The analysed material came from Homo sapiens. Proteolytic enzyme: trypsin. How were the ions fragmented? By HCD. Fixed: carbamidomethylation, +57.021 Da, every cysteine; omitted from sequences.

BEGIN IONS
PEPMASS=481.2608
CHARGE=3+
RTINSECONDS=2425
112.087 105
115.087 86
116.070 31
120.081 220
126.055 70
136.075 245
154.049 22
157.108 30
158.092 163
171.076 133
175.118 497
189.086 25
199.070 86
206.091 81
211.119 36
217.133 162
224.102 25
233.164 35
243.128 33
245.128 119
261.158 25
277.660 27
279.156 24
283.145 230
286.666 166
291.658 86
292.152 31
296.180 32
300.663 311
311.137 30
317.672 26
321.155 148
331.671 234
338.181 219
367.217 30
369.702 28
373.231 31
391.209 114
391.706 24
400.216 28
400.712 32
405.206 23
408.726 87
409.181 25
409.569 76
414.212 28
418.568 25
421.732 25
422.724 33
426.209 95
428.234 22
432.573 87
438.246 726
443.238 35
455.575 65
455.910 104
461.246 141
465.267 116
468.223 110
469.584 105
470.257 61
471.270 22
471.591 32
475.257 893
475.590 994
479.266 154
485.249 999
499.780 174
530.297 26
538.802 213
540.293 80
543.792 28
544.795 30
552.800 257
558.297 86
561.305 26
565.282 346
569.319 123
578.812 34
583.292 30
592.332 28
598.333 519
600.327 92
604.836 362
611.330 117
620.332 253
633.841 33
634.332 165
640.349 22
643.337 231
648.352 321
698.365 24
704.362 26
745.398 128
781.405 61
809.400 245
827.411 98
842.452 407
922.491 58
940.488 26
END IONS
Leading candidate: ESARRPFIFYR
Confidence in the match: secure
Could also be: none
Theoretical neutral mass: 1440.7626 Da
Backbone bonds with an ion: 8 of 10
Organism: Homo sapiens
Matched peaks:
485.249 → y3
475.590 → prec-NH3 3+
475.257 → prec-H2O 3+
438.246 → y10 3+
598.333 → y4
175.118 → y1
842.452 → y6
604.836 → y9-NH3 2+
648.352 → y10-NH3 2+
300.663 → b5 2+
552.800 → b9 2+
136.075 → immonium Y
283.145 → int FY-CO
120.081 → immonium F
338.181 → y2
499.780 → y7 2+
634.332 → b10 2+
158.092 → y1-NH3
217.133 → int PF-CO
479.266 → b8 2+
321.155 → y2-NH3
745.398 → y5
569.319 → y8-NH3 2+
245.128 → int PF
468.223 → y3-NH3
112.087 → immonium R-NH3
827.411 → b7-NH3
426.209 → b4-H2O
291.658 → b5-H2O 2+
199.070 → b2-H2O
470.257 → b8-H2O 2+
233.164 → int FI-CO
243.128 → y3 2+
422.724 → b7 2+
292.152 → b5-NH3 2+
157.108 → y1-H2O
583.292 → b5-NH3
311.137 → int FY
543.792 → b9-H2O 2+
414.212 → b7-NH3 2+
189.086 → a2
261.158 → int FI
421.732 → y6 2+